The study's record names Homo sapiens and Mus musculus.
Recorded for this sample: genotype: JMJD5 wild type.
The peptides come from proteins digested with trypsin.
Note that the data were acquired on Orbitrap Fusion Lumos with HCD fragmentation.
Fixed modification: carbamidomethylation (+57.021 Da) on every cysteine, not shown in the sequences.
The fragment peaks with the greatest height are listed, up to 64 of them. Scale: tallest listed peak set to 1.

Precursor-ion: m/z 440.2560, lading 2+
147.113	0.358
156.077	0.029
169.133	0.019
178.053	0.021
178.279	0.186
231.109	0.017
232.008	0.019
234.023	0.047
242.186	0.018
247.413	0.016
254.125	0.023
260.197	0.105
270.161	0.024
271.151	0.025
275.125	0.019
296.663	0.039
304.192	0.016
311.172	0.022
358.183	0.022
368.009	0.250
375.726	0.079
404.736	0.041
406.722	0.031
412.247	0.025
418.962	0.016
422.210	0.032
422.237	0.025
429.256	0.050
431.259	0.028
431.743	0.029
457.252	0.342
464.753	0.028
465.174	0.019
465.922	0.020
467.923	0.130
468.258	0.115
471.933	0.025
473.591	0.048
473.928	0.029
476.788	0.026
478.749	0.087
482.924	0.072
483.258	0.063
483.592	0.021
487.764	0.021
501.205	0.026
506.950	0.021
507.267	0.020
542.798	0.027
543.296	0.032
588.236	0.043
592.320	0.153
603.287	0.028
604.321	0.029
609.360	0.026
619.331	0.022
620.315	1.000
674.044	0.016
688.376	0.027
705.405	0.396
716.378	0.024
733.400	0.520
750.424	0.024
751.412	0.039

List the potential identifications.
1. NRSVYIK, high

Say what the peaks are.
147.11 = y1, 242.19 = y2-H2O, 254.13 = b2-NH3, 260.20 = y2, 271.15 = b2, 358.18 = b3, 429.26 = a4, 431.74 = prec-NH3^2, 457.25 = b4, 592.32 = a5, 603.29 = b5-NH3, 609.36 = y5, 620.32 = b5, 705.41 = a6, 716.38 = b6-NH3, 733.40 = b6